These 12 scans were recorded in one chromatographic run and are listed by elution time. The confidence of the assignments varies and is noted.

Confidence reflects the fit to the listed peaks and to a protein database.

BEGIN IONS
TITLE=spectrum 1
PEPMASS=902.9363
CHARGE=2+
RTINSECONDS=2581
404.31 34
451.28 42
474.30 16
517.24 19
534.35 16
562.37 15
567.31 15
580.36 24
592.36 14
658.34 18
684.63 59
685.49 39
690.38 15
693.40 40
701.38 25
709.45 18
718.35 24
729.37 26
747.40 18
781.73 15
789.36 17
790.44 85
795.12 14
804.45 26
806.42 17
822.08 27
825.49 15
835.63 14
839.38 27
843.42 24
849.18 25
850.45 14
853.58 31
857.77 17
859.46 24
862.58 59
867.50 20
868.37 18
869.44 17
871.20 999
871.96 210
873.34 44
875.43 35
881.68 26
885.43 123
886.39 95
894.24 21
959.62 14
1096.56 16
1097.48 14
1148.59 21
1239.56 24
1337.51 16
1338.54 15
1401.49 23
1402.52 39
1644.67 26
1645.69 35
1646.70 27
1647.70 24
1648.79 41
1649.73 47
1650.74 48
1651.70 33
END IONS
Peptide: [+304.2071]-VASQYGWSGNM[+15.9949]ER
ID confidence: 0.40
Ion assignments: 404.31 (b1), 451.28 (y3), 701.38 (y12++), 853.58 (b5), 894.24 (precursor-H2O++), 1401.49 (y12)

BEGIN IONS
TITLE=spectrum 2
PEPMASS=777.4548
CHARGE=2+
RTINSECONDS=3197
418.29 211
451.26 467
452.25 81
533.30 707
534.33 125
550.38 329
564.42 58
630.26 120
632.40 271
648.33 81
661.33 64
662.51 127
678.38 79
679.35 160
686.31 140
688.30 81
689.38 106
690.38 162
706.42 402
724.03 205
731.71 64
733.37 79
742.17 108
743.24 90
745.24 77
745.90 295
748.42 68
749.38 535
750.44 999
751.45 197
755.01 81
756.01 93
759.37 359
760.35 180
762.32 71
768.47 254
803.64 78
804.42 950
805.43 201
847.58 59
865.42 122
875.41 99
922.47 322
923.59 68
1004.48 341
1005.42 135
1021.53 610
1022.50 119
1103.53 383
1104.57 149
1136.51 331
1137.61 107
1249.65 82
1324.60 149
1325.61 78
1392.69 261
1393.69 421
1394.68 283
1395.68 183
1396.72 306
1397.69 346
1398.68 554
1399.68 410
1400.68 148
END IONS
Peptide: [+304.2071]-LDVGN[+0.9840]AEVK[+304.2071]
ID confidence: 0.99
PTMs: a TMTpro tag on the N-terminus, deamidation on N5 and a TMTpro tag on K9 | Precursor mass error: -0.5 ppm | Explained intensity: 53% | Bond coverage: 8 of 8 | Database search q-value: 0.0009 | Organism: Homo sapiens | Order not fixed by the main ion series: none
Ion assignments: 418.29 (b1), 451.26 (y1), 452.25 (y1 13C), 533.30 (b2), 534.33 (b2 13C), 550.38 (y2), 632.40 (b3), 679.35 (y3), 689.38 (b4), 733.37 (y4-NH3), 750.44 (y4), 751.45 (y4 13C), 768.47 (precursor-H2O++), 804.42 (b5), 805.43 (b5 13C), 865.42 (y5), 875.41 (b6), 922.47 (y6), 923.59 (y6 13C), 1004.48 (b7), 1005.42 (b7 13C), 1021.53 (y7), 1022.50 (y7 13C), 1103.53 (b8), 1104.57 (b8 13C), 1136.51 (y8), 1137.61 (y8 13C)

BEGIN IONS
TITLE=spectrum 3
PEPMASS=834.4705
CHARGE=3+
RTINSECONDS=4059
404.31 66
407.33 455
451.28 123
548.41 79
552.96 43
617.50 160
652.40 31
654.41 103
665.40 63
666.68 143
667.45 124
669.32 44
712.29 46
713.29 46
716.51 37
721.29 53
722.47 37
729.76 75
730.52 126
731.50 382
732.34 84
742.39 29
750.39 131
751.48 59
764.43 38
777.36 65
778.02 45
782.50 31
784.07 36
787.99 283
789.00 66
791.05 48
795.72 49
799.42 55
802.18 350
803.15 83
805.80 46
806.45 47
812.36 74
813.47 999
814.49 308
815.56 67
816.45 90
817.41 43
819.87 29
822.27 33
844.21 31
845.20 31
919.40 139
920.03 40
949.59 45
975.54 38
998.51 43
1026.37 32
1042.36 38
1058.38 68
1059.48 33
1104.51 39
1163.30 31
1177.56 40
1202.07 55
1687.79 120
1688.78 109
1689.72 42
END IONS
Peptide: [+304.2071]-VAQM[+15.9949]PQEEVELLPPAPK[+304.2071] with an M+1 precursor
ID confidence: 0.98
PTMs: a TMTpro tag on the N-terminus, oxidation on M4 and a TMTpro tag on K17 | Explained intensity: 56% | Bond coverage: 13 of 16 | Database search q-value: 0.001 | Organism: Homo sapiens | Order not fixed by the main ion series: A2-Q3, P5-Q6, P14-A15
Ion assignments: 404.31 (b1), 407.33 (y5++), 451.28 (y1), 548.41 (y2), 617.50 (b8++), 666.68 (b9++), 716.51 (y4), 731.50 (b10++), 750.39 (b4), 751.48 (b4 13C), 787.99 (b11++), 813.47 (y5), 814.49 (y5 13C), 949.59 (y14++), 975.54 (b6), 1104.51 (b7), 1687.79 (b12), 1688.78 (b12 13C)

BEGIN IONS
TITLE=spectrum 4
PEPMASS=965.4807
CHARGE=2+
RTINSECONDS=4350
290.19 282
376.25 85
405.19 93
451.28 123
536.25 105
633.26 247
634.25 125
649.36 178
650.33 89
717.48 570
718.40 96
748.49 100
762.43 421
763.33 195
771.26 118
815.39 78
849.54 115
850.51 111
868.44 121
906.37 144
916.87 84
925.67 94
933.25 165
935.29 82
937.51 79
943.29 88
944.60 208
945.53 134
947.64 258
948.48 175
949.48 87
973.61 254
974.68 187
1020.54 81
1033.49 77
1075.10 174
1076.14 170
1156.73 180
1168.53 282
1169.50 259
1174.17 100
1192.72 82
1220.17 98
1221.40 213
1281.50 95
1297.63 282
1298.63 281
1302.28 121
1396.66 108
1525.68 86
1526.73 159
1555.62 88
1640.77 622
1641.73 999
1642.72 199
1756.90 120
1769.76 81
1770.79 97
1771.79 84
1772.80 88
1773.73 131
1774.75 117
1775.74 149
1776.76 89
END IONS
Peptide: [+304.2071]-AC[+57.0215]LISLGYDVEN[+0.9840]DR
ID confidence: 0.99
PTMs: a TMTpro tag on the N-terminus, carbamidomethylation on C2 and deamidation on N12 | Precursor mass error: -0.3 ppm | Explained intensity: 39% | Bond coverage: 9 of 13 | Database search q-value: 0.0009 | Organism: Homo sapiens | Order not fixed by the main ion series: L6-D9, D13-R14
Ion assignments: 290.19 (y2), 376.25 (b1), 405.19 (y3), 536.25 (b2), 633.26 (y5), 634.25 (y5 13C), 649.36 (b3), 650.33 (b3 13C), 762.43 (b4), 763.33 (b4 13C), 849.54 (b5), 944.60 (b6-H2O), 945.53 (b6-H2O 13C), 1168.53 (y10), 1169.50 (y10 13C), 1281.50 (y11), 1297.63 (b9), 1298.63 (b9 13C), 1396.66 (b10), 1525.68 (b11), 1640.77 (b12)

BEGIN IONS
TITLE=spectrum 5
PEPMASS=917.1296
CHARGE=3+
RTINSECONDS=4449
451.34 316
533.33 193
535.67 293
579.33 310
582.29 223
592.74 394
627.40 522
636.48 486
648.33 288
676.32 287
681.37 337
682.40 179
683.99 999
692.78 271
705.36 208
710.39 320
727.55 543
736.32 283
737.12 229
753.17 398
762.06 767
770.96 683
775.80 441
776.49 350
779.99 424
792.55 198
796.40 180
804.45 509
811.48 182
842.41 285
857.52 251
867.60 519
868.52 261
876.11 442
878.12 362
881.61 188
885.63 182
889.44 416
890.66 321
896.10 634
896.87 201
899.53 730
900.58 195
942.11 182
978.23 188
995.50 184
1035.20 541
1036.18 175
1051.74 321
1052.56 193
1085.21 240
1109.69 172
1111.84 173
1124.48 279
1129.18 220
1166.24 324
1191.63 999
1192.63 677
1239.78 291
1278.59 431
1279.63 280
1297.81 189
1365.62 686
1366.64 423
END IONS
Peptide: [+304.2071]-LDDGHLN[+0.9840]NSLSSPVQADVYFPR
ID confidence: 0.55
Alternative assignments: [+304.2071]-LDDGHLNN[+0.9840]SLSSPVQADVYFPR, 0.40
The fragments leave the site open.
Organism: Homo sapiens
Ion assignments under the best match: 533.33 (b2), 582.29 (y4), 592.74 (b8++), 636.48 (b9++), 648.33 (b3), 681.37 (y5), 682.40 (y5 13C), 692.78 (b10++), 705.36 (b4), 736.32 (b11++), 779.99 (b12++), 796.40 (y6), 842.41 (b5), 867.60 (y7), 868.52 (y7 13C), 878.12 (b14++), 942.11 (b15++), 995.50 (y8), 1035.20 (b17++), 1051.74 (y19++), 1166.24 (b19++), 1191.63 (y10), 1192.63 (y10 13C), 1239.78 (b20++), 1278.59 (y11), 1279.63 (y11 13C), 1365.62 (y12), 1366.64 (y12 13C)

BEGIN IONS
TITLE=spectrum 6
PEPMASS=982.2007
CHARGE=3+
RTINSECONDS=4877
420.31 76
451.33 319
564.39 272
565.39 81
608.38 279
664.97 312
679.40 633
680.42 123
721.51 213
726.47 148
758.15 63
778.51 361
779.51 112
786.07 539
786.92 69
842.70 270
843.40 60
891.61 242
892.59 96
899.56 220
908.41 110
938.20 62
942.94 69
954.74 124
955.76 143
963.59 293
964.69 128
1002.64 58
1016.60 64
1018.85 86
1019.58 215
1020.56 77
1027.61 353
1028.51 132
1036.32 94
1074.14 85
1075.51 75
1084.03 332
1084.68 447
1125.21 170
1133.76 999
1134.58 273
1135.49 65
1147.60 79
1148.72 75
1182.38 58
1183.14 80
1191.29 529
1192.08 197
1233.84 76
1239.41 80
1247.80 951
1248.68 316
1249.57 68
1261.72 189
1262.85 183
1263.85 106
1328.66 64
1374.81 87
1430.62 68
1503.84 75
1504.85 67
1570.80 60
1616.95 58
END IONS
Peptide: [+304.2071]-N[+0.9840]GGHETDAQILELNQQLVDLK[+304.2071]
ID confidence: 0.95
PTMs: a TMTpro tag on the N-terminus, deamidation on N1 and a TMTpro tag on K21 | Precursor mass error: +0.1 ppm | Explained intensity: 73% | Bond coverage: 14 of 20 | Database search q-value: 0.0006 | Organism: Homo sapiens | Order not fixed by the main ion series: G2-D7, A8-Q9
Ion assignments: 420.31 (b1), 451.33 (y1), 564.39 (y2), 565.39 (y2 13C), 608.38 (b9++), 664.97 (b10++), 679.40 (y3), 680.42 (y3 13C), 721.51 (b11++), 778.51 (y4), 779.51 (y4 13C), 786.07 (b12++), 842.70 (b13++ or y20+++), 891.61 (y5), 892.59 (y5 13C), 899.56 (b14++), 954.74 (b15-H2O++), 963.59 (b15++), 1002.64 (y6-NH3), 1016.60 (b7), 1019.58 (y6), 1020.56 (y6 13C), 1027.61 (b16++), 1084.03 (b17++), 1133.76 (b18++), 1147.60 (y7), 1191.29 (b19++), 1247.80 (b20++), 1261.72 (y8), 1262.85 (y8 13C), 1328.66 (b10), 1374.81 (y9), 1503.84 (y10), 1504.85 (y10 13C), 1570.80 (b12), 1616.95 (y11)

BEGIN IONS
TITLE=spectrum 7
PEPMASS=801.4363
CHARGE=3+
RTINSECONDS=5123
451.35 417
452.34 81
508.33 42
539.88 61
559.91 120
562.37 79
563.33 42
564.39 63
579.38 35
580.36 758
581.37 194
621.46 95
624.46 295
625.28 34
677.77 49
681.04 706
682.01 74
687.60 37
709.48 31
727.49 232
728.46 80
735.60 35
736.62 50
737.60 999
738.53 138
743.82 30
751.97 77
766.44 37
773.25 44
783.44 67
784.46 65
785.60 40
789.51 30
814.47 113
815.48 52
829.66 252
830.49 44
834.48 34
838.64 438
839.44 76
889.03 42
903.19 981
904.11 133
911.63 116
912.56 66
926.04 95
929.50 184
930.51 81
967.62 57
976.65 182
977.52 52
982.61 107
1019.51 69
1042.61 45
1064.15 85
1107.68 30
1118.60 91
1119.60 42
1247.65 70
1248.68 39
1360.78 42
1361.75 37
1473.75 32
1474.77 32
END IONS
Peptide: [+304.2071]-EELQSQVELLN[+0.9840]SFEK[+304.2071]
ID confidence: 0.95
PTMs: a TMTpro tag on the N-terminus, deamidation on N11 and a TMTpro tag on K15 | Precursor mass error: -0.1 ppm | Explained intensity: 77% | Bond coverage: 9 of 14 | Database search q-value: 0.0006 | Organism: Homo sapiens | Order not fixed by the main ion series: E1-Q6
Ion assignments: 451.35 (y1), 452.34 (y1 13C), 559.91 (b7++), 562.37 (y2-H2O), 580.36 (y2), 581.37 (y2 13C), 624.46 (b8++), 681.04 (b9++), 709.48 (y3-H2O), 727.49 (y3), 728.46 (y3 13C), 737.60 (b10++), 814.47 (y4), 815.48 (y4 13C), 829.66 (b12-H2O++), 838.64 (b12++), 903.19 (b13-H2O++), 929.50 (y5), 930.51 (y5 13C), 967.62 (b14-H2O++), 976.65 (b14++), 1019.51 (b6), 1042.61 (y6), 1118.60 (b7), 1119.60 (b7 13C), 1247.65 (b8), 1248.68 (b8 13C), 1360.78 (b9), 1361.75 (b9 13C), 1473.75 (b10), 1474.77 (b10 13C)

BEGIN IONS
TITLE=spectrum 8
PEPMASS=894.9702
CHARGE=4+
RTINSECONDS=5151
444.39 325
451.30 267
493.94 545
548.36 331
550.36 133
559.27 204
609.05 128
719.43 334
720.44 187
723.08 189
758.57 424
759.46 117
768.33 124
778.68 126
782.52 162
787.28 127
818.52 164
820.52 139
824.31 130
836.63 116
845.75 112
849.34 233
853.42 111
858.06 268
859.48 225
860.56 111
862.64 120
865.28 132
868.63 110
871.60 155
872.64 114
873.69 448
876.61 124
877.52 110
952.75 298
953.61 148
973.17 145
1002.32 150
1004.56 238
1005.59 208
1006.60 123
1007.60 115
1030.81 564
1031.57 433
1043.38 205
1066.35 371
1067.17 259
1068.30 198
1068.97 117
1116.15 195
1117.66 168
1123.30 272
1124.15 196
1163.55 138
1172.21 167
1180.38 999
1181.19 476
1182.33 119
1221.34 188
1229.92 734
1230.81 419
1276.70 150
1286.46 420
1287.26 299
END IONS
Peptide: [+304.2071]-EVGEVSVLVNNAGVVSGHHLLEC[+57.0215]PDELIER with an M+2 precursor
ID confidence: 0.98
PTMs: a TMTpro tag on the N-terminus and carbamidomethylation on C23 | Explained intensity: 38% | Bond coverage: 12 of 29 | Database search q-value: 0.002 | Organism: Homo sapiens | Order not fixed by the main ion series: E1-E4, S6-V7, V15-S16, G17-C23, P24-R30
Ion assignments: 719.43 (b4), 720.44 (b4 13C), 787.28 (y21+++ or b13++), 818.52 (b5), 853.42 (y7-H2O), 858.06 (y23+++), 859.48 (y14++), 871.60 (y7), 952.75 (y16++), 1002.32 (y17++), 1004.56 (b7), 1030.81 (y18++), 1066.35 (y19++), 1117.66 (b8), 1123.30 (y20++), 1180.38 (y21++), 1229.92 (y22++), 1286.46 (y23++)

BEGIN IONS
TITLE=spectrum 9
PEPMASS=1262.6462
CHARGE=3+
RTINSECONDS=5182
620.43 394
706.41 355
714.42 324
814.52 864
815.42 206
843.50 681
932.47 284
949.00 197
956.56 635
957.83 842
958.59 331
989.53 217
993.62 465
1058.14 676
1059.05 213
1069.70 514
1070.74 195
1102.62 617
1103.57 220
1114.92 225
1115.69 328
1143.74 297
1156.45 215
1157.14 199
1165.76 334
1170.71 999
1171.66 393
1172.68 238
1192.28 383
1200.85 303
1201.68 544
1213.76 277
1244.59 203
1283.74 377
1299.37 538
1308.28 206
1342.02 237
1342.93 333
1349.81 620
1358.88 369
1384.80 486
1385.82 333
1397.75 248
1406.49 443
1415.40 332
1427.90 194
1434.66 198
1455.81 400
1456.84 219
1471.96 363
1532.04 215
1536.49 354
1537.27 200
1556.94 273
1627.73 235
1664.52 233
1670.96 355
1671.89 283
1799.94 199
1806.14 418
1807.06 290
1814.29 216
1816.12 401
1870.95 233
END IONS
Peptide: [+304.2071]-LC[+57.0215]QPEGIHIC[+57.0215]DGTEAENTATLTLLEQQGLIR with an M+1 precursor
ID confidence: 0.99
PTMs: a TMTpro tag on the N-terminus, carbamidomethylation on C2 and carbamidomethylation on C10 | Explained intensity: 66% | Bond coverage: 20 of 30 | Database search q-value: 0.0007 | Organism: Homo sapiens | Order not fixed by the main ion series: L1-Q3, P4-E5, I9-D11, G12-E14, G28-I30
Ion assignments: 620.43 (b8++), 706.41 (b3), 714.42 (y6), 814.52 (b11++), 843.50 (y7), 932.47 (b5), 956.56 (y8), 989.53 (b6), 993.62 (b15++), 1058.14 (b16++), 1069.70 (y9), 1070.74 (y9 13C), 1102.62 (b7), 1103.57 (b7 13C), 1114.92 (b17++), 1156.45 (b18-H2O++), 1165.76 (b18++), 1170.71 (y10), 1171.66 (y10 13C), 1283.74 (y11), 1308.28 (b21++), 1342.02 (y24++), 1349.81 (b22-H2O++), 1358.88 (b22++), 1384.80 (y12), 1385.82 (y12 13C), 1415.40 (b23++), 1455.81 (y13), 1456.84 (y13 13C), 1471.96 (b24++), 1536.49 (b25++), 1556.94 (y14), 1627.73 (b11), 1664.52 (b27++), 1670.96 (y15), 1671.89 (y15 13C), 1799.94 (y16), 1806.14 (b30++), 1870.95 (y17)

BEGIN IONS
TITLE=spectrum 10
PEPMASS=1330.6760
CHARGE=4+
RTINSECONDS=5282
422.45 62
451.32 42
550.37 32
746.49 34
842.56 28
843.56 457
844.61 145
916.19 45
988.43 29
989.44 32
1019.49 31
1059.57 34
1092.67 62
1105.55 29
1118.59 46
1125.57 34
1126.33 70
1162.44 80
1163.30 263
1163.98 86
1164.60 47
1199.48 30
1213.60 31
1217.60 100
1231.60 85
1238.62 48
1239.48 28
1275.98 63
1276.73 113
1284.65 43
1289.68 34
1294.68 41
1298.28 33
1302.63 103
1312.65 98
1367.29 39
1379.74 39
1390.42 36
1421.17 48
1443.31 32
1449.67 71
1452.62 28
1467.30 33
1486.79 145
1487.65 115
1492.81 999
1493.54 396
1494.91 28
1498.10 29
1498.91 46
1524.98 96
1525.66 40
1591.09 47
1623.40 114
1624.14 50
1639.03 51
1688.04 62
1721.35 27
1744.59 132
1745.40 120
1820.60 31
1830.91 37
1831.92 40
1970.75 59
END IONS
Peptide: [+304.2071]-QDMGEEAEEEPQK[+304.2071]VN[+0.9840]GEVSHVDIDVLPQIIC[+57.0215]C[+57.0215]SEPPVVK[+304.2071] with an M+2 precursor
ID confidence: 0.75
Alternative assignments: [+304.2071]-QDMGEEAEEEPQ[+0.9840]K[+304.2071]VNGEVSHVDIDVLPQIIC[+57.0215]C[+57.0215]SEPPVVK[+304.2071] with an M+2 precursor, 0.10
Organism: Homo sapiens
Ion assignments under the best match: 422.45 (y5++), 451.32 (y1), 550.37 (y2), 746.49 (y4), 843.56 (y5), 844.61 (y5 13C), 916.19 (y13++), 1059.57 (y7), 1162.44 (b15++), 1302.63 (y20-H2O++), 1379.74 (y9), 1452.62 (b10), 1486.79 (b34-H2O+++ or b34-NH3+++), 1492.81 (y10), 1498.10 (y24++), 1623.40 (b38+++ or y38-H2O+++), 1688.04 (b25++), 1744.59 (b26++), 1830.91 (y13), 1831.92 (y13 13C)

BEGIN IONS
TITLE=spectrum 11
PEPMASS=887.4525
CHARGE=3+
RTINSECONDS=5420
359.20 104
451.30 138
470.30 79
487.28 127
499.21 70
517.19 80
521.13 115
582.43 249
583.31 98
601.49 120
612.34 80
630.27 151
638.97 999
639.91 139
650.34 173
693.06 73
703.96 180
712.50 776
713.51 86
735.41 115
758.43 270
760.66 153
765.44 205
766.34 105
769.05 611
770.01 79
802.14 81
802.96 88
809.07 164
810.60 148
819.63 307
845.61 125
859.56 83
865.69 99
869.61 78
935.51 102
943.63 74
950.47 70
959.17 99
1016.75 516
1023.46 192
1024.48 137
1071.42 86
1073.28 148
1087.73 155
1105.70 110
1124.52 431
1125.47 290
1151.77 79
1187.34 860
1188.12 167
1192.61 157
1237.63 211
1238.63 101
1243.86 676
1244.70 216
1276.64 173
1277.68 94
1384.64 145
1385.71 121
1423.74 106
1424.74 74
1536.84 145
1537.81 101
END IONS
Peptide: [+304.2071]-SVN[+0.9840]ESLNNLFITEEDYQALR
ID confidence: 0.80
Ion assignments: 359.20 (y3), 470.30 (y4-NH3), 487.28 (y4), 582.43 (b8++), 638.97 (b9++), 650.34 (y5), 693.06 (y11++), 712.50 (b10++), 735.41 (b4), 765.44 (y6), 766.34 (y6 13C), 769.05 (b11++), 810.60 (b12-H2O++), 819.63 (b12++), 935.51 (b6), 1023.46 (y8), 1024.48 (y8 13C), 1087.73 (b16++), 1124.52 (y9), 1125.47 (y9 13C), 1151.77 (b17++), 1187.34 (b18++), 1237.63 (y10), 1238.63 (y10 13C), 1243.86 (b19++), 1276.64 (b9), 1277.68 (b9 13C), 1384.64 (y11), 1385.71 (y11 13C), 1423.74 (b10), 1424.74 (b10 13C), 1536.84 (b11), 1537.81 (b11 13C)

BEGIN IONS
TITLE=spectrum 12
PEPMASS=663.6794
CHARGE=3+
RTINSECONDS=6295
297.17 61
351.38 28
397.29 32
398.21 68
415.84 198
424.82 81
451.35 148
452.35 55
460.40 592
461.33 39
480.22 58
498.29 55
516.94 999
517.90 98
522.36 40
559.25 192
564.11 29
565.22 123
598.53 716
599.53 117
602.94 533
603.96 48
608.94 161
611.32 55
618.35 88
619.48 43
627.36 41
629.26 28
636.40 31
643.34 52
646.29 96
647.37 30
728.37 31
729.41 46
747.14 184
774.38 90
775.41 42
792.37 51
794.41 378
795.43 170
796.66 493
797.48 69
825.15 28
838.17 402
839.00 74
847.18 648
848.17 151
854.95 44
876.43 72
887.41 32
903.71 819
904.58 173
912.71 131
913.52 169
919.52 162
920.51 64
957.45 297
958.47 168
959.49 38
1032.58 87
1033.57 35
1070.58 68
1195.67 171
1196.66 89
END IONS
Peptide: [+304.2071]-DVVTEAIYPEAVTMF
ID confidence: 0.90
PTMs: a TMTpro tag on the N-terminus | Precursor mass error: +1.3 ppm | Explained intensity: 67% | Bond coverage: 9 of 14 | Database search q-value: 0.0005 | Organism: Homo sapiens | Order not fixed by the main ion series: D1-V3, T4-E5, P9-A11
Ion assignments: 297.17 (y2), 398.21 (y3), 424.82 (b5++), 460.40 (b6++), 516.94 (b7++), 598.53 (b8++), 618.35 (b3), 619.48 (b3 13C), 747.14 (b11++), 794.41 (y7), 795.43 (y7 13C), 796.66 (b12++), 838.17 (b13-H2O++), 847.18 (b13++), 903.71 (b14-H2O++), 912.71 (b14++), 919.52 (b6), 920.51 (b6 13C), 957.45 (y8), 958.47 (y8 13C), 1032.58 (b7), 1033.57 (b7 13C), 1070.58 (y9), 1195.67 (b8), 1196.66 (b8 13C)

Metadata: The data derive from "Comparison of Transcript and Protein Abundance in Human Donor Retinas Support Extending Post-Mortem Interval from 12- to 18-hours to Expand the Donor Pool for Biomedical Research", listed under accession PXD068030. Source organism: Homo sapiens. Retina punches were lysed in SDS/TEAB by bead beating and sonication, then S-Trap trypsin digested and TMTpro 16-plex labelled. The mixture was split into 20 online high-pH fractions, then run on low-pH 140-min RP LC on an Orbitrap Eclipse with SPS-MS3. Sample details: material: retina (macular punch inferior to fovea); mixed in multiplex: post-mortem interval 12 h and 18 h, 7 donors; fraction: high pH fraction 22% acetonitrile. Protease: trypsin. Recorded with CID fragmentation (instrument: Orbitrap Eclipse). Fragment masses are of low resolution, good to about 0.5 m/z.